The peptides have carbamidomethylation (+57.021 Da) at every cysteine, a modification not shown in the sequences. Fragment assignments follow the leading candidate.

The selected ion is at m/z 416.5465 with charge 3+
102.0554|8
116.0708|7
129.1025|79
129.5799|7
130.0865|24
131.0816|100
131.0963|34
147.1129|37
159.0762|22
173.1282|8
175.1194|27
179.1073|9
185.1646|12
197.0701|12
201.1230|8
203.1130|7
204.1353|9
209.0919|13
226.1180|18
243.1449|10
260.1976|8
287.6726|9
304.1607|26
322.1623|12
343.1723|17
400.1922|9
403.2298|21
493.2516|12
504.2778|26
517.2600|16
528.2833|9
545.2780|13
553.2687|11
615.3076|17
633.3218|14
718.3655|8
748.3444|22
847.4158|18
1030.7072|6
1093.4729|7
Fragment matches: y1 +R at 175.1194; y2 +E at 304.1607; y3 +V at 403.2298; y4 +T at 504.2778; y5 +E at 633.3218; y6 +D at 748.3444; y7 +V at 847.4158; y9++ +NK at 545.2780; b2 +SA at 159.0762; b6 at 615.3076; a2 at 131.0816; TV-CO internal at 173.1282; TV internal at 201.1230; NK internal at 243.1449; immonium E at 102.0554
Proposed sequence: SANKVDETVER [firm, 99%]
Mods: none; Elemental formula: C50H86N16O21; Theoretical neutral mass: 1246.6153 Da; Precursor error: +1.9 ppm; Intensity explained: 46%; Bonds covered: 8 of 10; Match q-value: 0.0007; Organism: Physcomitrium patens; Neutral mass: 1246.618 Da

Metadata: organism=Physcomitrium patens. The digestion used trypsin. Measured on Q Exactive (HCD).